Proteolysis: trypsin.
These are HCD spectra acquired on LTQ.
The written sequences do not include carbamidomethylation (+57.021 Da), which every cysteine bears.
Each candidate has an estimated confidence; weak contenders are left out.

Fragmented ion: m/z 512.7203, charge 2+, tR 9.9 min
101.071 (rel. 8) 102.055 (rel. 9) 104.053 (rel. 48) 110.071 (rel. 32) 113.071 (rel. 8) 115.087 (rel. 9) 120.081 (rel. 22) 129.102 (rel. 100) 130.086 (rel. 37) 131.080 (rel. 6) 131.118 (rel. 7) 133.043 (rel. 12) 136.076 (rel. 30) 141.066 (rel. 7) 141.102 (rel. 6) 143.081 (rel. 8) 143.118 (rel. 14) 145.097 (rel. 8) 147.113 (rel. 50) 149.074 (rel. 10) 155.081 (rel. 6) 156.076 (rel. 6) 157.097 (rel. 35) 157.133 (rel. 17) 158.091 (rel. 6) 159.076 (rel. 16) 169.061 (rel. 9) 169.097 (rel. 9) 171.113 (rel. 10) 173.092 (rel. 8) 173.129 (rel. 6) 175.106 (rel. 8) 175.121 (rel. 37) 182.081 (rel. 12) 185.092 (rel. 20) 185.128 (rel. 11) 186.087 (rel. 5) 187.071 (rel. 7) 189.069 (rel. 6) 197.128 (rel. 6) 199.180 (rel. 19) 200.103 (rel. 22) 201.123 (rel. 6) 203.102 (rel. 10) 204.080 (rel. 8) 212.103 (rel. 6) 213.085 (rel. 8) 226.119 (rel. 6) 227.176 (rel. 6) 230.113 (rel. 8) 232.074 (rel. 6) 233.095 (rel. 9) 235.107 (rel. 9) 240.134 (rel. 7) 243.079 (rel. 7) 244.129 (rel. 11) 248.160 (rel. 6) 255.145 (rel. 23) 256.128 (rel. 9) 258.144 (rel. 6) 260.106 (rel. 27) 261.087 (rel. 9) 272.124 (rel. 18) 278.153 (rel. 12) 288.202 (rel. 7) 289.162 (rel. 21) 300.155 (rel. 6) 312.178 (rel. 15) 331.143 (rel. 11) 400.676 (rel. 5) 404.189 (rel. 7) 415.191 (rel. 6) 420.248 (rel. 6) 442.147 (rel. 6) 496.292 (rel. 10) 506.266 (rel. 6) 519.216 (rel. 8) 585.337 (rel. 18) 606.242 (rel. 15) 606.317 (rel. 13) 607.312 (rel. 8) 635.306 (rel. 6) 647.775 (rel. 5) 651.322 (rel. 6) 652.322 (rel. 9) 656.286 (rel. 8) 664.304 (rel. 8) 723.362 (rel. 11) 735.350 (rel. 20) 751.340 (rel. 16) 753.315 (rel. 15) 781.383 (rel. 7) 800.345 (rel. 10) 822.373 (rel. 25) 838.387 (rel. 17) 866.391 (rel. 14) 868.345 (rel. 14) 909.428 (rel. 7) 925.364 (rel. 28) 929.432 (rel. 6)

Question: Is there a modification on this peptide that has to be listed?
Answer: No, none.

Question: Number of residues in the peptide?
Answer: It has 9 residues.

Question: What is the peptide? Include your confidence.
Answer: VGDFSDDNR
Match probability: 99%

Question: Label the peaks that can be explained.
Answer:
  175.121 y1
  289.162 y2
  404.189 y3
  519.216 y4
  606.242 y5
  753.315 y6
  868.345 y7
  925.364 y8
  157.097 b2
  272.124 b3
  158.091 y1-NH3
  129.102 a2
  244.129 a3
  120.081 immonium F

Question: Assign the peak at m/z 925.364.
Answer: mz=925.364; ion=y8; description=the last 8 residues (GDFSDDNR), charge 1+

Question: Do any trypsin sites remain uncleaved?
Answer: Zero missed sites.

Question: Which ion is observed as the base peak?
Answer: Ion: a2. m/z: 129.102. Corresponds to the first 2 residues (VG), charge 1+, minus CO.

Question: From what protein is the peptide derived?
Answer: Protein SEEDLING PLASTID DEVELOPMENT 1 (SPD1, F4J3R7), residues 160 to 168; it is shared, with other genes numbering 2.